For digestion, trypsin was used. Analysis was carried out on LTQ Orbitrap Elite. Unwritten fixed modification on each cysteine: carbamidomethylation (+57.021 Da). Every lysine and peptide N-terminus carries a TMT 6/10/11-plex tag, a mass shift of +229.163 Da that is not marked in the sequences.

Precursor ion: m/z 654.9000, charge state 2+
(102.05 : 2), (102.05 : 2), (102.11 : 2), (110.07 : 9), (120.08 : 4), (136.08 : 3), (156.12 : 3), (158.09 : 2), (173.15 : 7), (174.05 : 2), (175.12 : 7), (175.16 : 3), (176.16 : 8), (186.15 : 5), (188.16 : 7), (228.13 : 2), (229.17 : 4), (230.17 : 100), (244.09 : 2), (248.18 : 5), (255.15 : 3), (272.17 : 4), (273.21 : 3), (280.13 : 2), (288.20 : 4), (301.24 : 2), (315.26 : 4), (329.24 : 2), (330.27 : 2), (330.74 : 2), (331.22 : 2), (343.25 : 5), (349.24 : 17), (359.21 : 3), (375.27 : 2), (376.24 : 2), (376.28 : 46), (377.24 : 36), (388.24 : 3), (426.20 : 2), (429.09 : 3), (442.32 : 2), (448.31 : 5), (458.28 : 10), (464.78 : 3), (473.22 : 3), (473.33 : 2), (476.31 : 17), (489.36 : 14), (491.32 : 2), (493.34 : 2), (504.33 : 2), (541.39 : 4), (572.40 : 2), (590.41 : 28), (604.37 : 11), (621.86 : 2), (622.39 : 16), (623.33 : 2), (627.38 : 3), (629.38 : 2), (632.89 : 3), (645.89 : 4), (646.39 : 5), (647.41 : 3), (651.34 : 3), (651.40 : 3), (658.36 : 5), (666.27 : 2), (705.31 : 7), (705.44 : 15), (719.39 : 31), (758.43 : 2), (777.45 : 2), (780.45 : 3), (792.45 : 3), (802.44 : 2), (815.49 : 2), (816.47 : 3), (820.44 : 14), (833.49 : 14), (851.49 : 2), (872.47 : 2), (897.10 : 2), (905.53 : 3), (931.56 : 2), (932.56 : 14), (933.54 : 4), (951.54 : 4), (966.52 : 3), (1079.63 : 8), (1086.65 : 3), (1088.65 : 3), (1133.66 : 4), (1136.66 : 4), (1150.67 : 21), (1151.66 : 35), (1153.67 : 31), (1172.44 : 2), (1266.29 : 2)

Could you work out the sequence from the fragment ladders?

Precursor m/z = 654.9000, charge = 2+, neutral mass = 1307.785 Da.

The y series goes from the C-terminus, and its starting value is water plus a proton (19.018):
y1 376.28: +357.26 = K(+229.16)
y2 489.36: +113.08 = L/I
y3 590.41: +101.05 = T
y4 705.44: +115.03 = D
y5 833.49: +128.05 = Q
y6 932.56: +99.07 = V
Mass difference, last y ion to MH+: 376.23 = F with the terminal +229.16

b series, read from the N-terminus, starting from a proton (1.007):
b1 377.24: +376.23 = F with the terminal +229.16
b2 476.31: +99.07 = V
b3 604.37: +128.06 = Q
b4 719.39: +115.02 = D
b5 820.44: +101.05 = T
Gap between the last b ion and the whole peptide (MH+, less water): 470.34 = a gap, perhaps K(+229.16) + L/I

The matching sequence is FVQDTLK, which has a calculated mass of 1307.785 Da. Caveat: nothing in these steps tells L from I.

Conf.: near certain, 99%
Interpreted peaks:
  120.08 immonium F
  230.17 whole tag
  349.24 a1
  376.28 y1
  377.24 b1
  448.31 a2
  476.31 b2
  489.36 y2
  572.40 y3-H2O
  590.41 y3
  604.37 b3
  645.89 prec-H2O++
  646.39 prec-NH3++
  705.44 y4
  719.39 b4
  792.45 a5
  802.44 b5-H2O
  816.47 y5-NH3
  820.44 b5
  833.49 y5
  932.56 y6